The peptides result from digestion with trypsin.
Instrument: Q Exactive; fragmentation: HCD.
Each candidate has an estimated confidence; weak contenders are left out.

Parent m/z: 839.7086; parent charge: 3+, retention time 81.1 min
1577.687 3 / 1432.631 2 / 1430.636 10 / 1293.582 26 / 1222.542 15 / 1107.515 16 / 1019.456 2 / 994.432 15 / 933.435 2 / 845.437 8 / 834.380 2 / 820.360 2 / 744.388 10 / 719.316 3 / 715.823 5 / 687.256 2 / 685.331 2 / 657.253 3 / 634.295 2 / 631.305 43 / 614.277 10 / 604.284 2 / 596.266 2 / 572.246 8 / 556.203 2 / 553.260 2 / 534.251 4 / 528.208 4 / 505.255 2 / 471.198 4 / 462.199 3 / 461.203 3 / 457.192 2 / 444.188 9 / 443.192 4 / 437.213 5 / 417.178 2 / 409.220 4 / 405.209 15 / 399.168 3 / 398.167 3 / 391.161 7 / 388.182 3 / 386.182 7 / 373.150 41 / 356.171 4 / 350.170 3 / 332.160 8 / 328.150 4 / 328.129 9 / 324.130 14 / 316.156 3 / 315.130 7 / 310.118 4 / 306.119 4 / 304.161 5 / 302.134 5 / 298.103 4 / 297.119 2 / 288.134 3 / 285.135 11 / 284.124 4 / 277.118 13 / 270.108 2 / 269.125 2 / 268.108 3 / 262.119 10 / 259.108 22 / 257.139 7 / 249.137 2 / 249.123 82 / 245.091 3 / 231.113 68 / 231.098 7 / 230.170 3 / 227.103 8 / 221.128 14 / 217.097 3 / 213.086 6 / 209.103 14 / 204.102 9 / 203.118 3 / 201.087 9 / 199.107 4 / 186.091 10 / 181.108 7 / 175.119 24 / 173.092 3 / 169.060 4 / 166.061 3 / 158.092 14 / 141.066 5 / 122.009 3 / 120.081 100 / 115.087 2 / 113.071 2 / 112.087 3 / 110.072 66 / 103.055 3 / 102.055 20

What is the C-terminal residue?
Residue: arginine (R).

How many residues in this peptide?
Its length is 21 residues.

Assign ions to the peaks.
175.119 [y1 +R] | 304.161 [y2 +E] | 405.209 [y3 +T] | 534.251 [y4 +E] | 631.305 [y5 +P] | 316.156 [y5++] | 744.388 [y6 +L] | 845.437 [y7 +T] | 994.432 [y8 +C(mmts)] | 1107.515 [y9 +I] | 1222.542 [y10 +D] | 1293.582 [y11 +A] | 1430.636 [y12 +H] | 715.823 [y12++] | 277.118 [b2 +EF] | 391.161 [b3 +N] | 462.199 [b4 +A] | 158.092 [y1-NH3] | 388.182 [y3-NH3] | 614.277 [y5-NH3] | 1019.456 [y17-H2O++] | 259.108 [b2-H2O] | 373.150 [b3-H2O] | 444.188 [b4-H2O] | 102.055 [a1] | 249.123 [a2] | 173.092 [int(AE-CO)] | 181.108 [int(HA-CO)] | 199.107 [int(PE-CO)] | 201.087 [int(AE)] | 209.103 [int(HA)] | 213.086 [int(ET-H2O)] | 227.103 [int(PE)] | 231.098 [int(ET)] | 257.139 [int(FH-CO)] | 262.119 [int(FN)] | 284.124 [int(AET-H2O)] | 285.135 [int(FH)] | 297.119 [int(NAE-H2O)] | 302.134 [int(AET)] | 315.130 [int(NAE)] | 324.130 [int(HAD)] | 328.150 [int(PET)] | 332.160 [int(TFT-H2O)] | 350.170 [int(TFT)] | 356.171 [int(FHA)] | 386.182 [int(TFH)] | 437.213 [int(HADI)] | 457.192 [int(PETE)] | 471.198 [int(FHAD)] | 110.072 [imm. H] | 112.087 [imm. R-NH3] | 120.081 [imm. F]

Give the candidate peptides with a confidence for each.
EFNAETFTFHADIC(mmts)TLPETER
Confidence: 99%